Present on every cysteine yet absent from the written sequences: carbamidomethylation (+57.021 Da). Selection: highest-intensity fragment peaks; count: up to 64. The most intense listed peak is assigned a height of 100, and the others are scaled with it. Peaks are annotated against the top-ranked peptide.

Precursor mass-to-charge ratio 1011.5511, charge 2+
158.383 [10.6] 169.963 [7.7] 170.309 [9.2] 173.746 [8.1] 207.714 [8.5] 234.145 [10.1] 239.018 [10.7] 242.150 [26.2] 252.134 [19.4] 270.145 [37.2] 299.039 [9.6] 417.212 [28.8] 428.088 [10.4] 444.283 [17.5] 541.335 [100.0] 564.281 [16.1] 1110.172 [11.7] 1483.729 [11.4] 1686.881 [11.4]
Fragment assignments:
234.145	y2
444.283	y4
541.335	y5
270.145	b2
417.212	b3
564.281	b4
252.134	b2-H2O
242.150	a2
Hits:
* (ac)-NIFFLTADSFGILPPISK: uncertain
Measured neutral mass: 2021.088 Da

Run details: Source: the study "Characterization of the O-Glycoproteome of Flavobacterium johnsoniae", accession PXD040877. The specimen is from Flavobacterium johnsoniae UW101. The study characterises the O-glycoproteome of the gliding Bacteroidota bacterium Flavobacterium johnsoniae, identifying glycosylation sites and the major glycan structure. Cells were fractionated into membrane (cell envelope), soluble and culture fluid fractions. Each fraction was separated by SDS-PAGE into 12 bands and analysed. Sample conditions: strain: UW101; extract: SDS-PAGE gel bands, trypsin digest. The protein sample was treated with trypsin for digestion. The instrument in this experiment was Orbitrap Fusion Lumos.